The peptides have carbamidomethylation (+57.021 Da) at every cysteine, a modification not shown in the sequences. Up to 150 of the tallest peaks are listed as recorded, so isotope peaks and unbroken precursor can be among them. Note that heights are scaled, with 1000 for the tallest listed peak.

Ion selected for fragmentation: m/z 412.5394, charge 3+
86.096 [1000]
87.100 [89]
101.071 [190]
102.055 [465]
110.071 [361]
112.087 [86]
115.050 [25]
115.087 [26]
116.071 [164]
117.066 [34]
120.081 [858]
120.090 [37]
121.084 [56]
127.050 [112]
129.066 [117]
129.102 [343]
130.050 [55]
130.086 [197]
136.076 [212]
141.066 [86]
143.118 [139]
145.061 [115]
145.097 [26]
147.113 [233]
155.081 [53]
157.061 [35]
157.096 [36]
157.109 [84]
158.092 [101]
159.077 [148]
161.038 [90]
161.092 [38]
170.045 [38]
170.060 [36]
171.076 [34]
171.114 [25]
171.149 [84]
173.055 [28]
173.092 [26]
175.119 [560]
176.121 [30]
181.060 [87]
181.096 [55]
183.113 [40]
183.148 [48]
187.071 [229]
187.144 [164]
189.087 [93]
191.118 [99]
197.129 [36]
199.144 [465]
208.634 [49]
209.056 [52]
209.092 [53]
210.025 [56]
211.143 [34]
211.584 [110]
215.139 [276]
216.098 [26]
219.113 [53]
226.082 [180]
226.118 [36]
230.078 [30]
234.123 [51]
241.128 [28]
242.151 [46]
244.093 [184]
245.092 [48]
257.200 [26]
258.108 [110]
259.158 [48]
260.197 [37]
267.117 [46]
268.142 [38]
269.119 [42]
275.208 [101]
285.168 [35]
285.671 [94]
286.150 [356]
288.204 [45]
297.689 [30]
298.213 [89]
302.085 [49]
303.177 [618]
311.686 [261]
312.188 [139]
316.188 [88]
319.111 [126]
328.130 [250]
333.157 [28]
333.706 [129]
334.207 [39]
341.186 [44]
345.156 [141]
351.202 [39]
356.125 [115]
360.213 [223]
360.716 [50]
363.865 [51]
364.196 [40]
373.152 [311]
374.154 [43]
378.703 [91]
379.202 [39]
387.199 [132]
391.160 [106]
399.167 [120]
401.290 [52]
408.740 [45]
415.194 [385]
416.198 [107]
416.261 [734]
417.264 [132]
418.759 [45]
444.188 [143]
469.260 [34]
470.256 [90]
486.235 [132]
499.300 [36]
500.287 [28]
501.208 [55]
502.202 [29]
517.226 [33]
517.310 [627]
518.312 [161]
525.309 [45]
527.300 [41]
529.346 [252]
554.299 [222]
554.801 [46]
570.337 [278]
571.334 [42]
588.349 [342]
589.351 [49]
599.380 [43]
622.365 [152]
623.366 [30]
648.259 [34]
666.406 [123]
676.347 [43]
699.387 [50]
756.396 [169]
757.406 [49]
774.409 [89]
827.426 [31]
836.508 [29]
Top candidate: ENFAGEATLQR
Confidence: 99%
Modifications: none | Chemical formula: C52H82N16O19 | Calculated monoisotopic mass: 1234.5942 Da | Matched intensity: 54% | Bond coverage: 8 of 10 | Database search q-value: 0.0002 | Organism: Homo sapiens
Matched peaks: imm. L/I (86.096), imm. L/I isotope (87.100), imm. Q (101.071), a1 (102.055), imm. R-NH3 (112.087), imm. F (120.081), imm. F isotope (121.084), internal AG (129.066), internal AT-CO (145.097), internal AT-H2O (155.081), y1-H2O (157.109), y1-NH3 (158.092), internal GE-CO (159.077), internal AT (173.092), y1 (175.119), y1 isotope (176.121), internal GE (187.071), internal TL-CO (187.144), internal FA-CO (191.118), internal TL-H2O (197.129), y3 2+ (208.634), internal TL (215.139), a2 (216.098), internal FA (219.113), b2-H2O (226.082), internal LQ (242.151), b2 (244.093), internal AGE (258.108), y4 2+ (259.158), y2-H2O (285.168), y5-H2O 2+ (285.671), y2-NH3 (286.150), y2 (303.177), internal NFA (333.157), b3-H2O (373.152), b3-H2O isotope (374.154), y7-H2O 2+ (378.703), y7-H2O 2+ isotope (379.202), b3 (391.160), y3 (416.261), y3 isotope (417.264), b4-H2O (444.188), y4-H2O (499.300), y4-NH3 (500.287), b5-H2O (501.208), y4 (517.310), y4 isotope (518.312), y5-H2O (570.337), y5 (588.349), y5 isotope (589.351), b6 (648.259), y7-H2O (756.396), y7-H2O isotope (757.406), y7 (774.409)

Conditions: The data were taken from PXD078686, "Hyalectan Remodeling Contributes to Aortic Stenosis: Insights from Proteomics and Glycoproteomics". The sample derives from Homo sapiens. Experimental condition: material: aortic valve leaflet; extract: 4 M guanidine hydrochloride extract (core matrisome), deglycosylated. Enzyme used for proteolysis: trypsin. Setup: Q Exactive HF, HCD.